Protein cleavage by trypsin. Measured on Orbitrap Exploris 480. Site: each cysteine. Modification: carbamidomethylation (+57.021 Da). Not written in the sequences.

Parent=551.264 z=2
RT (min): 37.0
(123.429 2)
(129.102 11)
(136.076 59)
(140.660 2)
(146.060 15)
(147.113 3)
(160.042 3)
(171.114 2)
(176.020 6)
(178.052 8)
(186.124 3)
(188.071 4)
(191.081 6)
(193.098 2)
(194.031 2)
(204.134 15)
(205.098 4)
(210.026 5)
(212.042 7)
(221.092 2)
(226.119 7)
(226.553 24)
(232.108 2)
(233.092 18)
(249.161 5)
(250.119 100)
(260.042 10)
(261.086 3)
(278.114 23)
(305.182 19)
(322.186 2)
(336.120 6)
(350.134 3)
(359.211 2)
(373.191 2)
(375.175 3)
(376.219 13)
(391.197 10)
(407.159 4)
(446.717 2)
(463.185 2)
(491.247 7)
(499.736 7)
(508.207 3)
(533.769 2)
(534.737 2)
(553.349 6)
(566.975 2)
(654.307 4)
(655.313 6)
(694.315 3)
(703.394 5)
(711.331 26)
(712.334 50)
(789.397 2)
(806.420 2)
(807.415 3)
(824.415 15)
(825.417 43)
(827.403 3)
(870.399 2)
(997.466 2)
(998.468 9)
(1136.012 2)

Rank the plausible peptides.
NYLGYDATGK
Est. probability: 99%
Also possible: none found

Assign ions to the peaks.
250.119 [a2] | 136.076 [imm(Y)] | 711.331 [y7] | 278.114 [b2] | 305.182 [y3] | 824.415 [y8] | 204.134 [y2] | 376.219 [y4] | 129.102 [y1-H2O] | 391.197 [b3] | 491.247 [y5] | 336.120 [GYD internal] | 407.159 [GYDA internal] | 654.307 [y6] | 186.124 [y2-H2O] | 261.086 [b2-NH3] | 350.134 [YDA internal] | 147.113 [y1] | 221.092 [GY internal] | 193.098 [GY-CO internal] | 171.114 [LG internal] | 373.191 [b3-H2O]

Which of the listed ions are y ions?
y1, y2, y3, y4, y5, y6, y7 and y8.

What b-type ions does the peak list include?
b2 and b3.

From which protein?
Peptide ABC transporter substrate-binding protein (JM64_06400, A0A172T3M8, Fervidobacterium pennivorans), residues 20 to 29 (shared; other genes: 2).